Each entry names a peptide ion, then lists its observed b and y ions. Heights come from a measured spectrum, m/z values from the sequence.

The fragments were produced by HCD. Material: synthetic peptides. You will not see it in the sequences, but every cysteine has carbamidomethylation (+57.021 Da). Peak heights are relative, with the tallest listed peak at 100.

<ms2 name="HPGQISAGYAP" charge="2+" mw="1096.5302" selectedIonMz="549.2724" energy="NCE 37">
<mz_array>116.071 187.108 235.119 310.661 374.690 420.199 533.283 620.315 691.352 748.374 911.437 982.474</mz_array>
<intensity_array>100 24 23 2 3 4 4 3 3 31 17 6</intensity_array>
<assignment>"y1" "y2" "b2" "b6^2+" "b8^2+" "b4" "b5" "b6" "b7" "b8" "b9" "b10"</assignment>
</ms2>

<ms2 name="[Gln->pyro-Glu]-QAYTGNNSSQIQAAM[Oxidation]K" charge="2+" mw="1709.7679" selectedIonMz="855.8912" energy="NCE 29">
<mz_array>147.113 294.148 346.140 365.185 436.222 447.187 504.209 564.281 604.290 618.252 632.801 677.365 683.325 732.295 764.857 805.424 819.327 892.456 906.359 979.488 1034.417 1093.531 1147.501 1207.574 1264.595 1346.597 1365.643</mz_array>
<intensity_array>20 57 18 68 100 51 13 85 2 9 3 50 16 26 4 23 34 53 4 50 3 32 13 12 27 5 4</intensity_array>
<assignment>"y1" "y2" "b3" "y3" "y4" "b4" "b5" "y5" "y11^2+" "b6" "y12^2+" "y6" "y13^2+" "b7" "y14^2+" "y7" "b8" "y8" "b9" "y9" "b10" "y10" "b11" "y11" "y12" "b13" "y13"</assignment>
</ms2>

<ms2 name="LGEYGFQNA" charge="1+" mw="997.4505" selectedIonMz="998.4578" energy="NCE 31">
<mz_array>171.113 204.098 300.155 332.156 520.240 667.309 699.310 795.367</mz_array>
<intensity_array>34 24 100 45 43 48 32 31</intensity_array>
<assignment>"b2" "y2" "b3" "y3" "b5" "b6" "y6" "b7"</assignment>
</ms2>